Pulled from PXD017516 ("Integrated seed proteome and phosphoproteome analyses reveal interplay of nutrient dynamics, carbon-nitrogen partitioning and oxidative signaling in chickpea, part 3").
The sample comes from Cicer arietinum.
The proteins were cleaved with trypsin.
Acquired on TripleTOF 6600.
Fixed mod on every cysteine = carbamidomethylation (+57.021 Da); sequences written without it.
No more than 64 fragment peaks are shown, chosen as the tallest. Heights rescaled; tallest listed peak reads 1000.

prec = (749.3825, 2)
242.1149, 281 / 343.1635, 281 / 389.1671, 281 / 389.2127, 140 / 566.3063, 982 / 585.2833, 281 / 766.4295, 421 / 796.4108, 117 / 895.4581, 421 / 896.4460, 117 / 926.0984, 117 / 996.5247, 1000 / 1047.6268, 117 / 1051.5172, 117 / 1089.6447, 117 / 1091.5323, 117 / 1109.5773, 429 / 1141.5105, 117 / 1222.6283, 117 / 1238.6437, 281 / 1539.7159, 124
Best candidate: SATELTETVPFFR
Conf.: confident, 99%
Also possible: nothing close
Mods: none
Chemical formula: C68H104N16O22
Precursor error: -0.4 ppm
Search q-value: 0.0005
Species: Cicer arietinum
Marked peaks: 242.11 = b3-H2O, 389.17 = b4, 566.31 = y4, 585.28 = b6-H2O, 766.43 = y6, 895.46 = y7, 996.52 = y8, 1109.58 = y9, 1238.64 = y10